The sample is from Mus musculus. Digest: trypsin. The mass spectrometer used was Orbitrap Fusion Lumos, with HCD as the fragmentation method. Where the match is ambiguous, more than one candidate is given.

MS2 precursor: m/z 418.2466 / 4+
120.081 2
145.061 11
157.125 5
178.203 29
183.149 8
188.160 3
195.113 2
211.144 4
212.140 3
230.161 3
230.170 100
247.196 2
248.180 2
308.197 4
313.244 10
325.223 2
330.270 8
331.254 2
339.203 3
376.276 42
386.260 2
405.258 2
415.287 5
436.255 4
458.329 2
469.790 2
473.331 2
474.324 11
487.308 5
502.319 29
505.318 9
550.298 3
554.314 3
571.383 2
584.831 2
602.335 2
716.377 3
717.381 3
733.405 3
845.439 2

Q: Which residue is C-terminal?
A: It is lysine (K).

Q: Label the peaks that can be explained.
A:
- y1 +K[+229.1629], 376.276
- y2 +E, 505.318
- y4 +NN, 733.405
- y8 2+, 584.831
- b2 +SG, 145.061
- b3 +K[+229.1629], 502.319
- b6 2+ +PPL, 405.258
- y2-H2O, 487.308
- y3-NH3, 602.335
- y4-NH3, 716.377
- a3, 474.324
- internal PPL, 308.197
- internal PLQ, 339.203
- internal PPLQ, 436.255
- internal PPLQN, 550.298
- tag ion, 230.170

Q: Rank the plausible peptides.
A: SGK[+229.1629]PPLQNNEK[+229.1629] [confident, 99%]

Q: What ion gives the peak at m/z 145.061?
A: At m/z 145.061 the ion is b2, which denotes the first 2 residues (SG), charge 1+.

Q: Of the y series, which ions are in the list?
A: y1, y2, y4 and y8.